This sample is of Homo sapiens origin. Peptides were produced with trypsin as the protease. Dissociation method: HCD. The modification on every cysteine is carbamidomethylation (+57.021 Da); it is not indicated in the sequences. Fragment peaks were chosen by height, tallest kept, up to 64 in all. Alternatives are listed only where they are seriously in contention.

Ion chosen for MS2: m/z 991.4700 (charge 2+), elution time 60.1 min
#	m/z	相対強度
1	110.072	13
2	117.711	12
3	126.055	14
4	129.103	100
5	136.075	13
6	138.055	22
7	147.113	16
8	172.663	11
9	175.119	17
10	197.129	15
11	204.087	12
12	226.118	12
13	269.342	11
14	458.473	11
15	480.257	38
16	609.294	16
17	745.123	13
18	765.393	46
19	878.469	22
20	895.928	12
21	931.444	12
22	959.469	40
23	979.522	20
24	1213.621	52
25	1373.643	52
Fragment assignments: y1 = 175.119 | y4 = 480.257 | y5 = 609.294 | y7 = 765.393 | y8 = 878.469 | y9 = 979.522 | y11 = 1213.621 | b12 = 1373.643 | p-CH4SO++ = 959.469 | H immonium = 110.072
Possible peptides:
1) KFM(ox)ADCPHTIGVEFGTR - 0.90
Modifications: oxidation on M3
Mass error: +3.5 ppm
From protein: Ras-related protein Rab-14 (RAB14, P61106)
Protein positions: 35-51
Protein's organism: Homo sapiens
Neutral mass: 1980.925 Da
Order taken from the database: K1-C6, P7-H8, G11-V12, F14-T16